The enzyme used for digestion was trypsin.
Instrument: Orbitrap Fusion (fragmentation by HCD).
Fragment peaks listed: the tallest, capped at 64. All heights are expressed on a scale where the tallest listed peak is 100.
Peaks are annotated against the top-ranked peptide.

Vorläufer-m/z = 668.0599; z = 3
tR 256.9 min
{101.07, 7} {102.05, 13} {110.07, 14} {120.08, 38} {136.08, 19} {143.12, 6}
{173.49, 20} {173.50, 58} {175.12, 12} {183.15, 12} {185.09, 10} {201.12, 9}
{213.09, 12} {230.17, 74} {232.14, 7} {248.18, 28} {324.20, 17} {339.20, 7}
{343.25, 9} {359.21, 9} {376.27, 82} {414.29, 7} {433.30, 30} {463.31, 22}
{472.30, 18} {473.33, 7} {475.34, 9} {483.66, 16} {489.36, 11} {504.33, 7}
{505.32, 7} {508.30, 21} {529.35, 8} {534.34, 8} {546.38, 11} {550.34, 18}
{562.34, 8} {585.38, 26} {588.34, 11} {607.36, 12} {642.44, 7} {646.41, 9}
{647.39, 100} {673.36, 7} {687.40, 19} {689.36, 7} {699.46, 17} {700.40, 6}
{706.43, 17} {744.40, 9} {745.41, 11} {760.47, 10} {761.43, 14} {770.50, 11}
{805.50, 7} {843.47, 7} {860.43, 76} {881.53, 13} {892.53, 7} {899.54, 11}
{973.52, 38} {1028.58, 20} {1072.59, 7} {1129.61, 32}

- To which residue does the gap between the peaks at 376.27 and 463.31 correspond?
  Observed 87.04, residue mass 87.03, matched to serine (S).

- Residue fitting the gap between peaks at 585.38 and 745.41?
  Subtraction gives 160.03, which matches the residue mass of cysteine (C) with carbamidomethylation (160.03).

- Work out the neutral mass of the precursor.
  Mass (neutral) 2001.158 Da, computed as (m/z − 1.00728) × 3.

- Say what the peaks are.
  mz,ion
376.27,y1+
463.31,y2+
550.34,y3+
647.39,y4+
324.20,y4++
760.47,y5+
359.21,b1+
472.30,b2+
585.38,b3+
745.41,b4+
860.43,b5+
973.52,b6+
1072.59,b7+
1129.61,b8+
102.05,imm. E
230.17,intact tag

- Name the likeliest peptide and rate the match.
  (+229.16)-ELLC(+57.02)DLVGILPSSK(+229.16)
Chance of being right: 99%
Other possibilities: -

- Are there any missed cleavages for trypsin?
  No.

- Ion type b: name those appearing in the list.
  b1, b2, b3, b4, b5, b6, b7 and b8.

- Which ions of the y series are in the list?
  y1, y2, y3, y4 and y5.

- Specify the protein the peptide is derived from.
  Alpha-aminoadipic semialdehyde synthase, mitochondrial (AASS, A0A8D0YUY5), residues 829 to 842; it is shared, with other genes numbering 7.